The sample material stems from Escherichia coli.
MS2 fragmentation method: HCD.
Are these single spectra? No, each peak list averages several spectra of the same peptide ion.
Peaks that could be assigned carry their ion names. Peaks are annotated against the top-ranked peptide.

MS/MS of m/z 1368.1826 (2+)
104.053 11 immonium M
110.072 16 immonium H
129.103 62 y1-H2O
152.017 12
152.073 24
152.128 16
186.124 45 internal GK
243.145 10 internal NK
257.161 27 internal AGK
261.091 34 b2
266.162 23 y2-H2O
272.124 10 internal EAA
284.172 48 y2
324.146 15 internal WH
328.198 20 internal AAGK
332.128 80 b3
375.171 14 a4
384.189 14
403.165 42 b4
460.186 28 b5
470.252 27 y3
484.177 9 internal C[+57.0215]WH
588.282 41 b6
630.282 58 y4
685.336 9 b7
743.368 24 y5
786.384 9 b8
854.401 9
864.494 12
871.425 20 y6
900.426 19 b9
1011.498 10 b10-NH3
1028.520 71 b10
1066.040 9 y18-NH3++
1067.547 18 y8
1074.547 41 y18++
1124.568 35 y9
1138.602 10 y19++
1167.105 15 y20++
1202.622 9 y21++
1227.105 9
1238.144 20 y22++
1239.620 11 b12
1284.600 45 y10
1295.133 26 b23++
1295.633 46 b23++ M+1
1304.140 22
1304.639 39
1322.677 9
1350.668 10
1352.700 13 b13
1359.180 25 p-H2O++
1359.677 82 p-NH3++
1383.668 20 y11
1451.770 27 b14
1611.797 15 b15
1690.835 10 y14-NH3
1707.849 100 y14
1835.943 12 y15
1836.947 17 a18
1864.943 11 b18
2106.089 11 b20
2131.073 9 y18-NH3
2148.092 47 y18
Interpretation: MEAAGKPTNKPNLVC[+57.0215]GPVQIC[+57.0215]WHK (99%)
Mods: carbamidomethylation on C15 and carbamidomethylation on C21 | Molecular formula: C119H191N35O33S3 | Matched intensity: 89% | Bonds covered: 20 of 23